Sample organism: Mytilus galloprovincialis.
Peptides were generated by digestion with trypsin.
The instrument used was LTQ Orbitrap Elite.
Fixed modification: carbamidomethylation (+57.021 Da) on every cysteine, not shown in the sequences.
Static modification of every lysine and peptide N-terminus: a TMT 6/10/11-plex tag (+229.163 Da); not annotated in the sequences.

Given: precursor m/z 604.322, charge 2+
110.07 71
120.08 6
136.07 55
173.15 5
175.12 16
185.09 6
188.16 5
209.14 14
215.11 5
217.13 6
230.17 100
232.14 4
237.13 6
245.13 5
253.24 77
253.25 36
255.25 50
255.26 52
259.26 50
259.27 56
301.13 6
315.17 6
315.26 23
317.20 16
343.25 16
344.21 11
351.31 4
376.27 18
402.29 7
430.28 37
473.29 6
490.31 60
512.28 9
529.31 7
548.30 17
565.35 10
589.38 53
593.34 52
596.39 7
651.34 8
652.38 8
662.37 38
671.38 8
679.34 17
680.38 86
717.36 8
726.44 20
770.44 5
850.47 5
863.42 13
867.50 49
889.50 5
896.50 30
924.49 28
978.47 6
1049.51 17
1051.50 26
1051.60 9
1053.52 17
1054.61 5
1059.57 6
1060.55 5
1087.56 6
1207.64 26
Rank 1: NFGMPSIGR
Conf.: fairly confident
Alternatives: none found
Calculated monoisotopic mass: 1206.6382 Da
Residues whose order the peaks leave open: P5-S6
Fragment ions: 230.17 -> tag ion, 1207.64 -> prec, 548.30 -> b3, 679.34 -> b4, 175.12 -> y1, 863.42 -> b6, 344.21 -> b1, 512.28 -> y5-NH3, 651.34 -> a4, 717.36 -> y7, 529.31 -> y5, 120.08 -> immonium F, 215.11 -> y2-NH3, 232.14 -> y2
Looks chimeric with: SLYSPFYHVNK (3+, m/z 605.00): 376.27 -> y1, 430.28 -> b2, 490.31 -> y2, 589.38 -> y3, 593.34 -> b3, 680.38 -> b4, 726.44 -> y4, 889.50 -> y5, 924.49 -> b6, 1087.56 -> b7